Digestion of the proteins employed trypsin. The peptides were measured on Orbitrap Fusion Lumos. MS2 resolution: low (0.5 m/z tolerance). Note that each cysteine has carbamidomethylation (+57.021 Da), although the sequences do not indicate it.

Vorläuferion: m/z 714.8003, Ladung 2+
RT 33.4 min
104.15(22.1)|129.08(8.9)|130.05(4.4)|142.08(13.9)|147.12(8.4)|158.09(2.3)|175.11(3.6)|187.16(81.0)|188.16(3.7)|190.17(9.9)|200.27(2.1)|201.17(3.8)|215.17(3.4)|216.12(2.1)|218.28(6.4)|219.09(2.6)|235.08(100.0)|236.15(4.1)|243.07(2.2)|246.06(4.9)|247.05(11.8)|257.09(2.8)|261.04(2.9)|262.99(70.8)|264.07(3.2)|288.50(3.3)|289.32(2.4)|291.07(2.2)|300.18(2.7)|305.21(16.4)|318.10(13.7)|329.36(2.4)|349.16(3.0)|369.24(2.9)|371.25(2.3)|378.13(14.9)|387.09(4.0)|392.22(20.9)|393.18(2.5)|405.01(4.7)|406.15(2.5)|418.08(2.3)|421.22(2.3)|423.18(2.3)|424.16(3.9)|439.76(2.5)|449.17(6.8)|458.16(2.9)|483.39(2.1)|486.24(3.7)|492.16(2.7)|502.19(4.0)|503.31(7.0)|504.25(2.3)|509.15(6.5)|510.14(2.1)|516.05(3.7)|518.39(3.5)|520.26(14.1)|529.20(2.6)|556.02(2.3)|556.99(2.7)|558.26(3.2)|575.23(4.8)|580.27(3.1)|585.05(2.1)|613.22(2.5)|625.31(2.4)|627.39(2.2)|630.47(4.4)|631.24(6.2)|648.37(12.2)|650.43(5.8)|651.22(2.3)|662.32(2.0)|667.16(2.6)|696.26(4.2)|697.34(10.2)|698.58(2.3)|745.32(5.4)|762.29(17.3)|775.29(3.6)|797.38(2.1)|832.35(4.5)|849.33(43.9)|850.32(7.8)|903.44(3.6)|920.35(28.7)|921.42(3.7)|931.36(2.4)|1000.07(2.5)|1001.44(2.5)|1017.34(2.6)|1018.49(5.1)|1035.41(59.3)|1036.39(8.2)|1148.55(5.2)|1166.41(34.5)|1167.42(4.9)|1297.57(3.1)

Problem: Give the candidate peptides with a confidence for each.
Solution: MMMDASNQQSSAK
P(correct): 0.99

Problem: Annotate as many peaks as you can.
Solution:
mz,ion
129.08,y1-H2O+
147.12,y1+
201.17,y2-NH3+
235.08,a2+
262.99,b2+
305.21,y3+
392.22,y4+
393.18,y4+ 13C
502.19,y5-H2O+
509.15,b4+
510.14,b4+ 13C
520.26,y5+
580.27,b5+
631.24,y6-NH3+
648.37,y6+
667.16,b6+
745.32,y7-NH3+
762.29,y7+
832.35,y8-NH3+
849.33,y8+
850.32,y8+ 13C
903.44,y9-NH3+
920.35,y9+
921.42,y9+ 13C
1017.34,y10-H2O+
1035.41,y10+
1036.39,y10+ 13C
1166.41,y11+
1167.42,y11+ 13C
1297.57,y12+

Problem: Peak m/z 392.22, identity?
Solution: m/z 392.22 represents y4+, namely the last 4 residues (SSAK), charge 1+.